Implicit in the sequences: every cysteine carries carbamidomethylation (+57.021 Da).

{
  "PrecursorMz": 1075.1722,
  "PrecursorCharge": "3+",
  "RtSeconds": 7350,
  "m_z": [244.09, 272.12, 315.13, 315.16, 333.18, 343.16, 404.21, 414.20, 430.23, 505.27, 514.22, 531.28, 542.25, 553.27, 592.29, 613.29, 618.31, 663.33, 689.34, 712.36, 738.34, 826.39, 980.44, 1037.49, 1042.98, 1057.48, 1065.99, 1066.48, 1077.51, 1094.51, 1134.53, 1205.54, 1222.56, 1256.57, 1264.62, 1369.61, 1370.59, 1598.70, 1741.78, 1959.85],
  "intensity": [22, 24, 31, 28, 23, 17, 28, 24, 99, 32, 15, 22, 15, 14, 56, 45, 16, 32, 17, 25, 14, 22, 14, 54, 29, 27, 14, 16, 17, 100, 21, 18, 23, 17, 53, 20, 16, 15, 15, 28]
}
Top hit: VDGAAQAVYNKFPYTTQM(ox)QGPNYASTAEGK
How sure: 0.99
Monoisotopic mass: 3222.4928 Da; Cleavages seen: 18 of 29; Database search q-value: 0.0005; Measured neutral mass: 3222.495 Da; Specificity: one end was not made by the enzyme
Peak identities:
int(DGA): 244.09
b3: 272.12
int(DGAA): 315.13
y3-H2O: 315.16
y3: 333.18
b4: 343.16
y4: 404.21
b5: 414.20
y5: 505.27
b6: 542.25
int(YNKF): 553.27
y6: 592.29
b7: 613.29
y7: 663.33
b8: 712.36
y8: 826.39
y18++: 980.44
y10: 1037.49
y11: 1094.51
y12-NH3: 1205.54
y12: 1222.56
y22++: 1256.57
b12: 1264.62
y13: 1369.61
y15: 1598.70
y18: 1959.85

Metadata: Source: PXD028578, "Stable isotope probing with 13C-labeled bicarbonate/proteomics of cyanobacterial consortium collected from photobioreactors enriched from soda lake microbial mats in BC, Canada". The sample analysed here came from Phormidium sp. OSCR. The sample: material: cell pellet; treatment: 13C-bicarbonate (2% 13C); setting: stirred photobioreactor, 16:8 h light:dark. Protease used: trypsin. The instrument was Q Exactive, and the fragmentation method was HCD.